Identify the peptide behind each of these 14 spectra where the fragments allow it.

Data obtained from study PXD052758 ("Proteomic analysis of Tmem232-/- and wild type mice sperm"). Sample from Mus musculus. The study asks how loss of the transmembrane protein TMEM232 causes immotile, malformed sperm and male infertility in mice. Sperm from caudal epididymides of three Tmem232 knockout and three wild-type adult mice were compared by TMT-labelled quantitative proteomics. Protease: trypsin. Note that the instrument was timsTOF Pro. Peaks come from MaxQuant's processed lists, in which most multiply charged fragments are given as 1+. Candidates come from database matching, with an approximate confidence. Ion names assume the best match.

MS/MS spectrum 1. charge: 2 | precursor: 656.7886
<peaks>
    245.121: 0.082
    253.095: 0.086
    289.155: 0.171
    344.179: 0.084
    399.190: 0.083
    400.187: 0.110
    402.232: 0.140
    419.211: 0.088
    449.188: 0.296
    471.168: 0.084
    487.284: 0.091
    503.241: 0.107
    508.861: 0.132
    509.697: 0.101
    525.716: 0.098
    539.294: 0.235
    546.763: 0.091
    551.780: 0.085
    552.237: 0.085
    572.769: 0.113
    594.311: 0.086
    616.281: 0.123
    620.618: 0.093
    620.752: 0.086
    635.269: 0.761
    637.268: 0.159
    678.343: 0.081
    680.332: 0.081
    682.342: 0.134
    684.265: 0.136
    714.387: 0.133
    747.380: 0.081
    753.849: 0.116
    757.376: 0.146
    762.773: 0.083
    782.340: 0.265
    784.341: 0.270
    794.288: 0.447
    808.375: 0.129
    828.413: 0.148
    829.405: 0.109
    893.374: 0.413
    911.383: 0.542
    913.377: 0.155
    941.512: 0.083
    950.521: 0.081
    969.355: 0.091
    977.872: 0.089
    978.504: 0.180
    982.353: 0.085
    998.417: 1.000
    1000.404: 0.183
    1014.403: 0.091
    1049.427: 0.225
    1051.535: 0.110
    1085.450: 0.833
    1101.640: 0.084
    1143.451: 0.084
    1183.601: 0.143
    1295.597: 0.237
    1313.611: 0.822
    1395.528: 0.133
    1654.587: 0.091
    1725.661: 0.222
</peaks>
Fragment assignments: y3 449.188 | y4 635.269 | y5 782.340 | y6-18 893.374 | y6 911.383 | y7 998.417 | y8 1085.450
Leading candidate: GGLSSEFWC[Carbamidomethyl]NR (99%)
Mods: carbamidomethylation on C9 | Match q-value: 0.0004 | Termini: one end was not made by the enzyme | Order not shown by the fragments: G1-L3, C9-R11

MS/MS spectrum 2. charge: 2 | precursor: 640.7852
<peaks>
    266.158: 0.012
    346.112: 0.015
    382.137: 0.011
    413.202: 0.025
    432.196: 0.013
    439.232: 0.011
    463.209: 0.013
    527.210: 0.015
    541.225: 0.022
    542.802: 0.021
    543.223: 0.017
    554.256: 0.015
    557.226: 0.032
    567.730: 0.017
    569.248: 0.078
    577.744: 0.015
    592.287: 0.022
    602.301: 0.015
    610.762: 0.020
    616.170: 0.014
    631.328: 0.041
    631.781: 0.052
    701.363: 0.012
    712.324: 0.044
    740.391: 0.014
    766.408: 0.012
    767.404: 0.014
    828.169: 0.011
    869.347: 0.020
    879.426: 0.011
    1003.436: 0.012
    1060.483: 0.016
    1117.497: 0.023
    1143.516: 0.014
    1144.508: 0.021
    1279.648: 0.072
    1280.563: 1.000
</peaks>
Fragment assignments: b10^2+ 567.730 | b5 569.248 | prec-18^2+ 631.781 | y6 712.324 | y8 1003.436 | y9 1060.483 | y10 1117.497 | prec 1280.563
Leading candidate: [Delta:H(2)C(2)]-HGGYQPSDEHK (35%)

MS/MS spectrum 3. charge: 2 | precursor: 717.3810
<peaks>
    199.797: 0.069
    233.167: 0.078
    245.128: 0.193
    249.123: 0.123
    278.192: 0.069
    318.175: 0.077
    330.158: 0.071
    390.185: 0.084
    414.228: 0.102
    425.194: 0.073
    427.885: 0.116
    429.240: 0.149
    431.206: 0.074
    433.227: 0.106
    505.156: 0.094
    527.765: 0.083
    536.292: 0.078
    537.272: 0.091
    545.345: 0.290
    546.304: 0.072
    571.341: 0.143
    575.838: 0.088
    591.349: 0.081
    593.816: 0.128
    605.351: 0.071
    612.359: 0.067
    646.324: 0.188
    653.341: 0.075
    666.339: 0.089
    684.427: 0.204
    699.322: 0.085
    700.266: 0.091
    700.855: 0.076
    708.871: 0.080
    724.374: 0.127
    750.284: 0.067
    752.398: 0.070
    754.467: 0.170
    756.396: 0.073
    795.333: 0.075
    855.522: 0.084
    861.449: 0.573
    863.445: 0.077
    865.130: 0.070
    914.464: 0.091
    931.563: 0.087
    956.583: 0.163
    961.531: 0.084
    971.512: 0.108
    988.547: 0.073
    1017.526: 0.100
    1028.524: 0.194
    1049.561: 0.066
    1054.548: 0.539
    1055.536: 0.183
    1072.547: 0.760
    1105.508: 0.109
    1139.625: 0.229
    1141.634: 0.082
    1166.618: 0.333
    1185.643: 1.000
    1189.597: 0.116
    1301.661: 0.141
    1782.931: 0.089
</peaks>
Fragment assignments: y2 249.123 | b10-18^2+ 527.765 | b5 571.341 | b6 684.427 | prec-17^2+ 708.871 | b9 971.512 | b10-18 1054.548 | b10-17 1055.536 | b10 1072.547 | b11 1185.643
Leading candidate: KLISELDDGTLMV (80%)

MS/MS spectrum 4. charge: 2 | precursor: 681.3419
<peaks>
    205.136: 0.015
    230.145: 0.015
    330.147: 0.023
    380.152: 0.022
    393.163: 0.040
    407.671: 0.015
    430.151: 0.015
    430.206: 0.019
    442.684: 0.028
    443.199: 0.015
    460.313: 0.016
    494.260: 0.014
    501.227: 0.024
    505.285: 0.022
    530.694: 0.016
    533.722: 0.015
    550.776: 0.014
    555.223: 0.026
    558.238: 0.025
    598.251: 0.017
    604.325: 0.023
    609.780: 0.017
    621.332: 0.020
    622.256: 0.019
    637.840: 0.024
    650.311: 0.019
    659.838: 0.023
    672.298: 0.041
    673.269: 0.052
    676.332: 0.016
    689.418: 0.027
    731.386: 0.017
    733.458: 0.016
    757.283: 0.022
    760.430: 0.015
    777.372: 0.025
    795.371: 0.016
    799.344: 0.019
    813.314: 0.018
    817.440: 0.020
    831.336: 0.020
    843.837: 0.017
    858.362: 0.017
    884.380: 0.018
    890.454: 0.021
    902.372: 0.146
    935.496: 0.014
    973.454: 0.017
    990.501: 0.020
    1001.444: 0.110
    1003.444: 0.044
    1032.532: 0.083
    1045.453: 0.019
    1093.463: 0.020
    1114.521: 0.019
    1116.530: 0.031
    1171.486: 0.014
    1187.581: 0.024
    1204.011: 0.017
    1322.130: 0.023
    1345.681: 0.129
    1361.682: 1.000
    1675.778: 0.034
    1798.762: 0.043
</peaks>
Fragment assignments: b3 330.147 | y4 460.313 | b5 558.238 | b6 673.269 | y7 689.418 | b8-18 813.314 | b8 831.336 | b9 902.372 | y9 935.496 | b10 1001.444 | y10 1032.532 | b11 1114.521 | prec 1361.682
Leading candidate: M[Oxidation]S[Dehydrated]IPMDGTAVITK (85%)
Mods: oxidation on M1 and dehydration on S2 | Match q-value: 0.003 | Order not shown by the fragments: M1-I3, G7-T8, T12-K13

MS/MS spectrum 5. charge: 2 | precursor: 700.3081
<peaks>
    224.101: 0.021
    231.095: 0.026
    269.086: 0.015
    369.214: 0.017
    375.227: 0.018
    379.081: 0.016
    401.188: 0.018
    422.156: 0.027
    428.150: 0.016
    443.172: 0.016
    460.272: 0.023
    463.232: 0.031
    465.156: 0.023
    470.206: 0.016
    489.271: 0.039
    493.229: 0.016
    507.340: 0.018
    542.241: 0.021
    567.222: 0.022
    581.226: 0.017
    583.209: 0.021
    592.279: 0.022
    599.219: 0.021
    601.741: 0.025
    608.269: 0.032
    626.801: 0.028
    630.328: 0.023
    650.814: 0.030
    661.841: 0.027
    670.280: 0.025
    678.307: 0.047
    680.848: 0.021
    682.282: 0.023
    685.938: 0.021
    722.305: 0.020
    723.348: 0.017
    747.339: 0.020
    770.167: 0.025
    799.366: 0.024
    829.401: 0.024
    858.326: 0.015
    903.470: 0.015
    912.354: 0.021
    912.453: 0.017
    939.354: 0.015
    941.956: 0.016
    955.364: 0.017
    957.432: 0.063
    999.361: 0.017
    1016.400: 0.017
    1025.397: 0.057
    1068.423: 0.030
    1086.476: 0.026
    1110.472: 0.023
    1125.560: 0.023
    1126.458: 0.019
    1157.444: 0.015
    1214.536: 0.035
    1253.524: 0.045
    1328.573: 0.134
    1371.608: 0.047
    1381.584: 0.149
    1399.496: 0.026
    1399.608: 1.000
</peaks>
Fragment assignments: y3 375.227 | y4 489.271 | y8 957.432 | b10 1025.397 | y9 1086.476 | y10-17 1126.458 | y11 1214.536 | b12 1253.524 | y12 1328.573 | prec 1399.608
Leading candidate: ANAGEESVMNLDK + a sodium ion in place of a proton (+21.982 Da) (site open) (90%)

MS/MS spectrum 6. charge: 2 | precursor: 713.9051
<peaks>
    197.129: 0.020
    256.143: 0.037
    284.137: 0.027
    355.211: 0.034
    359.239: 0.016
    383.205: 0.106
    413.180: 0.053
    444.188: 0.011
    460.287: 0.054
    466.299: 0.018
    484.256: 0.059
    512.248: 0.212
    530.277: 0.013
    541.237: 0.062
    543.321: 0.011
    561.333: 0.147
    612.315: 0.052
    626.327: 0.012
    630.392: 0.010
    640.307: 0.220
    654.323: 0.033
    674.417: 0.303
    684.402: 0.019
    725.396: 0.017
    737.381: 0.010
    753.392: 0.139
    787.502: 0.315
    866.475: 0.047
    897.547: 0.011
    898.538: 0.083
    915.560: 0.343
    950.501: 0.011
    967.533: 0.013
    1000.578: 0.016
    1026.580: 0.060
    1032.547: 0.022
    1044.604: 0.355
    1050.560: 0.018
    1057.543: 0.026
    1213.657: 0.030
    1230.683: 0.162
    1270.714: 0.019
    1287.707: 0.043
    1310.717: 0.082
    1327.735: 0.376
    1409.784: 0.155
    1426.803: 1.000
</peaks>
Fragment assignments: y5-18 543.321 | y5 561.333 | b5 640.307 | y6 674.417 | b6 753.392 | y7 787.502 | b7 866.475 | y8-18 898.538 | y11-17 1270.714 | y11 1287.707 | prec 1426.803
Leading candidate: [Delta:H(2)C(2)]-LEELELLVSSLR (40%)

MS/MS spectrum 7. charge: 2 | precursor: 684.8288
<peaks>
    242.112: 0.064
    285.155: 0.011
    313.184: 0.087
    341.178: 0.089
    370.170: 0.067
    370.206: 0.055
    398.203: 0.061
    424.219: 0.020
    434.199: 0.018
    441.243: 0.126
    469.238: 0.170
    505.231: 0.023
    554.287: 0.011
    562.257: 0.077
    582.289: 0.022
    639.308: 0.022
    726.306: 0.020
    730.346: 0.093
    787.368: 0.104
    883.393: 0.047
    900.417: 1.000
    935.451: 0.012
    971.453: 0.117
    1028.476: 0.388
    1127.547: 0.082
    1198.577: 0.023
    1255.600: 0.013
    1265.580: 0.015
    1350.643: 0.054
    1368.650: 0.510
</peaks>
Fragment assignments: internal-ST[Dehydrated]A 242.112 | a4 313.184 | b4 341.178 | y4 434.199 | y5 562.257 | b7 582.289 | y8 787.368 | b11 935.451 | y11 1028.476 | prec 1368.650
Leading candidate: GPVSST[Dehydrated]AAGPQDGSR (20%) / GPVSS[Dehydrated]TAAGPQDGSR (15%)
The fragments leave the site open.

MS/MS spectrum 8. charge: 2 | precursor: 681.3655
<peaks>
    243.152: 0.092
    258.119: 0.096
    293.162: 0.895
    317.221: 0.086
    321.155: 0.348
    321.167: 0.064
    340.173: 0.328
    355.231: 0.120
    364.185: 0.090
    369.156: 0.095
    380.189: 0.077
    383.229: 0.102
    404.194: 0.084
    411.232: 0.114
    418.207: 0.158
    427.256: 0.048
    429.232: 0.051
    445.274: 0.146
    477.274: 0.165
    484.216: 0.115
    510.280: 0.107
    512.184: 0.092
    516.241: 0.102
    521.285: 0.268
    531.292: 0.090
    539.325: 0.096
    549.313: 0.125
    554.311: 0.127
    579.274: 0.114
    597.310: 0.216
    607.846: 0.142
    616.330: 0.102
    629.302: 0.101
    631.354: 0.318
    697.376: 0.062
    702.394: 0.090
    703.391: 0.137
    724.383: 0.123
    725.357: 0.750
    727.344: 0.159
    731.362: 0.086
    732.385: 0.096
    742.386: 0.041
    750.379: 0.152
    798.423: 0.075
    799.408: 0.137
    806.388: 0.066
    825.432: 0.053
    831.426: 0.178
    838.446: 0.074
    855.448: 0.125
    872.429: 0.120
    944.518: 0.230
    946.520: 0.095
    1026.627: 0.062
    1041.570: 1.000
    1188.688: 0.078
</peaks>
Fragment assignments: a2 293.162 | y3 317.221 | b2 321.155 | b3 418.207 | y4 445.274 | y9^2+ 521.285 | b4 531.292 | y5 631.354 | y6 702.394 | internal-PLEAWQ 725.357 | b6 731.362 | y7 831.426 | y8 944.518 | y9 1041.570
Leading candidate: [Delta:H(2)C(2)]-FFPLEAWQIGK (90%)
Mods: an acetaldehyde adduct on the N-terminus | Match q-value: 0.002 | Order not shown by the fragments: F1-F2, I9-K11

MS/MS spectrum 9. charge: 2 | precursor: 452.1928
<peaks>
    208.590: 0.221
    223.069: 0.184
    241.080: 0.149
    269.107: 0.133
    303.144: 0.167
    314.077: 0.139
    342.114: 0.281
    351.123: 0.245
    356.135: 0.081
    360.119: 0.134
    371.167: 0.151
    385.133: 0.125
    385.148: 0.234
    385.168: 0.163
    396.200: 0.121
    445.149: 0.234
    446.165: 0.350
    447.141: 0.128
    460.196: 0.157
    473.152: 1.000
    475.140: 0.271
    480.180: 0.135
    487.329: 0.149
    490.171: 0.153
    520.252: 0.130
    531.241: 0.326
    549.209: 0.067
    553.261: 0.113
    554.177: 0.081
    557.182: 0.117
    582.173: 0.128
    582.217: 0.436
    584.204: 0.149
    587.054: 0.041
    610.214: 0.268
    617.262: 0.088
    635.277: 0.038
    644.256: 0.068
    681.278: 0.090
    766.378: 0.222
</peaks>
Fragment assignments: b3 342.114 | b4 473.152 | a5 582.217 | b5 610.214
Leading candidate: M[Oxidation]PD[Dehydrated]MHFK (60%)

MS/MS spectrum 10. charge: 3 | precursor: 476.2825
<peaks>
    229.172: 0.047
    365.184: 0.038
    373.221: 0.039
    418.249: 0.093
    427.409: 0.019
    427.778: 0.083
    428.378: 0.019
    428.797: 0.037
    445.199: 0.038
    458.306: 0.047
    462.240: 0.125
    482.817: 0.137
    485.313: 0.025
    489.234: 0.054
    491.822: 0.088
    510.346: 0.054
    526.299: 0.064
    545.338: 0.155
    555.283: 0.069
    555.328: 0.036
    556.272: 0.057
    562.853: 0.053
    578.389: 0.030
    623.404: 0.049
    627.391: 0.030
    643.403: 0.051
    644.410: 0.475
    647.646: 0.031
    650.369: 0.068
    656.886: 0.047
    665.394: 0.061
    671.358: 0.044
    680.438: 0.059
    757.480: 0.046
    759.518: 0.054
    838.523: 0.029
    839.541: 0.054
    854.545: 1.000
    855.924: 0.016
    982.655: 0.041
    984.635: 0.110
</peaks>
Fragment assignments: internal-FKP 373.221 | y7^2+ 427.778 | b4 445.199 | y8-18^2+ 482.817 | y8^2+ 491.822 | y4 545.338 | b5-18 555.283 | b5-17 556.272 | y5-17 627.391 | y5 644.410 | y11-17^2+ 656.886 | y11^2+ 665.394 | y6 757.480 | y7 854.545 | y8 982.655
Leading candidate: PEAFKPLVKLER (99%)
Mods: none | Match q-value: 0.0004 | Termini: one end was not made by the enzyme | Order not shown by the fragments: E2-F4, K9-R12

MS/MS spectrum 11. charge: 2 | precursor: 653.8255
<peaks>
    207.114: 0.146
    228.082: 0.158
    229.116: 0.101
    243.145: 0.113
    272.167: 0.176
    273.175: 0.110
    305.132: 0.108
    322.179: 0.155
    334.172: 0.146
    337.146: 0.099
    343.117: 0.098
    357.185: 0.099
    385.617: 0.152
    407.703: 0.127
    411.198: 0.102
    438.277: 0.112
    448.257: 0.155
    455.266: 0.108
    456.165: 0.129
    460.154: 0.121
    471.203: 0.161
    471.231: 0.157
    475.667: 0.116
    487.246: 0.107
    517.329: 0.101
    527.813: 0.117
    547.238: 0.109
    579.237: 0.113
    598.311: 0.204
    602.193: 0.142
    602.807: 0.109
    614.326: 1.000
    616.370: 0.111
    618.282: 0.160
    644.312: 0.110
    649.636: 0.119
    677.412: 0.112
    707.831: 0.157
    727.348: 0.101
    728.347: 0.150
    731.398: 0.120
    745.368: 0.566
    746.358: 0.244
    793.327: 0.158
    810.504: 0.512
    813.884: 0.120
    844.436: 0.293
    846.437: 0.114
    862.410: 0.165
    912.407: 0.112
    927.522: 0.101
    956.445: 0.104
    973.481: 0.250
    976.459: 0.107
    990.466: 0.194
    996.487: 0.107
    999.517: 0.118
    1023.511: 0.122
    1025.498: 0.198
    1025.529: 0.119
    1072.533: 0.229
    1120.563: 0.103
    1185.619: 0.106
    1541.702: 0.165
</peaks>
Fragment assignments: a2 207.114 | b3 334.172 | internal-MPQN 471.203 | y8^2+ 487.246 | y5 614.326 | y6-17 728.347 | y6 745.368 | y7 844.436 | y8-17 956.445 | y8 973.481 | y9 1072.533
Leading candidate: SFVEVMPQNQK (99%)
Mods: none | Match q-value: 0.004 | Termini: one end was not made by the enzyme | Order not shown by the fragments: S1-F2, P7-K11

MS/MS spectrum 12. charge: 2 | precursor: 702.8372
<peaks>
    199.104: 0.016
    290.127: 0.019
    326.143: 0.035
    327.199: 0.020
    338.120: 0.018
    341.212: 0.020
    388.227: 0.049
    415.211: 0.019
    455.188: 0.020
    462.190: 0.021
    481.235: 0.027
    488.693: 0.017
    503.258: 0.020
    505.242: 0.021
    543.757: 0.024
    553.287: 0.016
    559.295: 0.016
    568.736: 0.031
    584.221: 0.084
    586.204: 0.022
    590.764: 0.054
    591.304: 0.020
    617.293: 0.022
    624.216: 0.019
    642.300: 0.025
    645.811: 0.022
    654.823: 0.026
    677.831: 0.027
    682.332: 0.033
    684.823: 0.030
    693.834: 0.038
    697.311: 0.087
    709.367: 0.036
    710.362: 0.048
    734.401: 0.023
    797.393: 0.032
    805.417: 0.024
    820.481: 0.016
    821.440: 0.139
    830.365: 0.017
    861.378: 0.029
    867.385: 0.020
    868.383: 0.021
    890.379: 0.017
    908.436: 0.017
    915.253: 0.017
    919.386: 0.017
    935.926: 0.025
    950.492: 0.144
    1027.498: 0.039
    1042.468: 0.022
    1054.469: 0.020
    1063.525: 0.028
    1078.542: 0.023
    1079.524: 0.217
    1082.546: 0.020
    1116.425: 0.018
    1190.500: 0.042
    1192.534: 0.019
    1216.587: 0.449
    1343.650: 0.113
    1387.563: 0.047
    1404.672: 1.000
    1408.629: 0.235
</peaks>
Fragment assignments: b3 326.143 | b4 455.188 | b5 584.221 | prec-18^2+ 693.834 | b6 697.311 | y7 821.440 | y8 950.492 | y9 1079.524 | y10 1216.587 | prec 1404.672
Leading candidate: STHEEIYAAIDR (50%)

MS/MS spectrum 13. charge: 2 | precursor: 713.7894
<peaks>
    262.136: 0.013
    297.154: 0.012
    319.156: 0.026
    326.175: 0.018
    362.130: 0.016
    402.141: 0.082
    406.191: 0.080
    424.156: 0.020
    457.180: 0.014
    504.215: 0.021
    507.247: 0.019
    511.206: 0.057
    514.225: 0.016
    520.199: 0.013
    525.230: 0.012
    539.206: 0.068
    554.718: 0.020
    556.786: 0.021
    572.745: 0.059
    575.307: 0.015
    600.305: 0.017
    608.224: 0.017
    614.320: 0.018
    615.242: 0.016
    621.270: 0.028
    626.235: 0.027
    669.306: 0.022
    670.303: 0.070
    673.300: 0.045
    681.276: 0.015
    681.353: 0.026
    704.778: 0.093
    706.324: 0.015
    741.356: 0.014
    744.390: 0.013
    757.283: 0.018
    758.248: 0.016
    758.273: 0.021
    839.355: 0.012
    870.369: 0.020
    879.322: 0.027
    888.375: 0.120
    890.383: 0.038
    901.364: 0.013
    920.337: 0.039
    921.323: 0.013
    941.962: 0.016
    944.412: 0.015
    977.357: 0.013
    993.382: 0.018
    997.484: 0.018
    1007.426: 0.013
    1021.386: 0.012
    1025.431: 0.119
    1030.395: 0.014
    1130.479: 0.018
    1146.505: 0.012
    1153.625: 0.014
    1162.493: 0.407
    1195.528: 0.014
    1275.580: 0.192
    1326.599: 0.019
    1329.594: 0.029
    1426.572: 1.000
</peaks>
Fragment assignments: y2 262.136 | y3 319.156 | b3 402.141 | y4 406.191 | y9-18^2+ 504.215 | y5 507.247 | b8^2+ 511.206 | b4 539.206 | b9^2+ 554.718 | y10-18^2+ 572.745 | b5-18 608.224 | b5 626.235 | y6 670.303 | prec-18^2+ 704.778 | b6 757.283 | y8-18 870.369 | y8 888.375 | b7 920.337 | y9-18 1007.426 | b8 1021.386 | y9 1025.431 | y10 1162.493 | y11 1275.580 | prec 1426.572
Leading candidate: C[Trioxidation]LHHSMYTSGDK (90%)
Mods: trioxidation on C1 | Order not shown by the fragments: D11-K12

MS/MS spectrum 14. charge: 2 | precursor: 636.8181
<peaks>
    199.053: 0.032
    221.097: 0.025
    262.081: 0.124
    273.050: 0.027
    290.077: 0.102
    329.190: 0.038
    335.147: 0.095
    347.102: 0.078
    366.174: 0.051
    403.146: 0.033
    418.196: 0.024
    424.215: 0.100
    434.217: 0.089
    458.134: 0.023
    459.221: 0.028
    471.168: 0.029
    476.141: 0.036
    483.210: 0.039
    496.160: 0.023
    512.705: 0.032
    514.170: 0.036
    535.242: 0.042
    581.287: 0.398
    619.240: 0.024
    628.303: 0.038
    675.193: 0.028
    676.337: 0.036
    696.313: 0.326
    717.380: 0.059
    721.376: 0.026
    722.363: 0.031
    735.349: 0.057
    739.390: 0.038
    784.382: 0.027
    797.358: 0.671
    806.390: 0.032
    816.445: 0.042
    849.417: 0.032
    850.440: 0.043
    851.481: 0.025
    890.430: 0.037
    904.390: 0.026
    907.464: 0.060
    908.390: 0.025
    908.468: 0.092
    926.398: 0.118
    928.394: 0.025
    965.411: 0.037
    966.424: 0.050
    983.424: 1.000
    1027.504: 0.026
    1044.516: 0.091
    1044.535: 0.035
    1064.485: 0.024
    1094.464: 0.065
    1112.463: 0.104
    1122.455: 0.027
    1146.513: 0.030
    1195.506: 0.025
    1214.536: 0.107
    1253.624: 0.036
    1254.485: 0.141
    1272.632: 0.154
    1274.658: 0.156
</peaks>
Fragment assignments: b3 366.174 | y3 424.215 | y4-17 535.242 | prec-17^2+ 628.303 | b7 721.376 | b8 849.417 | y7 850.440 | y8-17 890.430 | y8 907.464 | y9-17 1027.504 | y9 1044.516 | prec 1272.632
Leading candidate: DIHGNALQYNK (70%)